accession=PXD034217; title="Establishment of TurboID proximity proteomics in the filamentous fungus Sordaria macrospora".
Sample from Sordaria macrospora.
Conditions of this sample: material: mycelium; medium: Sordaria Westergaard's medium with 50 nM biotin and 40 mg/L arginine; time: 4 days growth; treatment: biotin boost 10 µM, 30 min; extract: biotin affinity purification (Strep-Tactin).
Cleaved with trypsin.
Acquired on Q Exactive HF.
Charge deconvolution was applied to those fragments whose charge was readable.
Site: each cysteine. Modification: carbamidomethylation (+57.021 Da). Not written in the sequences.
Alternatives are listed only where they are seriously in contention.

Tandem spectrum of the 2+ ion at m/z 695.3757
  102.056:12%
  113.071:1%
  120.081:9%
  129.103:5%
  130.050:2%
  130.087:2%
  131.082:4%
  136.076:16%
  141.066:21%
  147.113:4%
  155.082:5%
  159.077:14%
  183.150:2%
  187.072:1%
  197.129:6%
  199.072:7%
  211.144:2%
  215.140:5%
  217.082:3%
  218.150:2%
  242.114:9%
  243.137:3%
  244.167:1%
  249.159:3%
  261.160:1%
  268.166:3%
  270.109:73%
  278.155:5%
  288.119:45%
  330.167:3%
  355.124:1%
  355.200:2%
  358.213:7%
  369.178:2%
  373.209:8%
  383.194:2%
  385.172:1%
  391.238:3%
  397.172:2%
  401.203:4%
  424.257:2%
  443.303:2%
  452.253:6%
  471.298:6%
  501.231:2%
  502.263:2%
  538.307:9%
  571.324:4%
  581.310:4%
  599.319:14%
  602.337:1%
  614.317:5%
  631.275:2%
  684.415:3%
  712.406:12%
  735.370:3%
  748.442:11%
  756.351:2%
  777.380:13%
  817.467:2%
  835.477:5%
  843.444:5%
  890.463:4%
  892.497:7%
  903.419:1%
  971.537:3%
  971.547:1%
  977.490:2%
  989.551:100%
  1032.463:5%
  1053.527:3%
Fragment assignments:
147.113 y1+ +K
278.155 y2+ +M
391.238 y3+ +I
538.307 y4+ +F
748.442 y6+ +PI
835.477 y7+ +S
892.497 y8+ +G
989.551 y9+ +P
159.077 b2+ +AS
288.119 b3+ +E
401.203 b4+ +I
129.103 y1-H2O+
130.087 y1-NH3+
817.467 y7-H2O+
971.537 y9-H2O+
141.066 b2-H2O+
270.109 b3-H2O+
383.194 b4-H2O+
131.082 a2+
373.209 a4+
155.082 int(PG)
183.150 int(IP-CO)
199.072 int(SE-H2O)
211.144 int(IP)
215.140 int(EI-CO)
217.082 int(SE)
242.114 int(PGS)
243.137 int(EI)
261.160 int(IF)
268.166 int(IPG)
330.167 int(SEI)
355.200 int(IPGS)
358.213 int(PIF)
452.253 int(PGSPI)
471.298 int(PIFI)
599.319 int(PGSPIF)
602.337 int(PIFIM)
102.056 immonium E
120.081 immonium F
Leading candidate: ASEIPGSPIFIMK
Match confidence: 0.99
Other contenders: none found
Molecular formula: C64H104N14O18S
Calculated mass: 1388.7374 Da
Backbone bonds with an ion: 10 of 12
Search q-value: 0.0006
Taxon: Sordaria macrospora
Measured neutral mass: 1388.737 Da
Peptide ends: one end was not made by the enzyme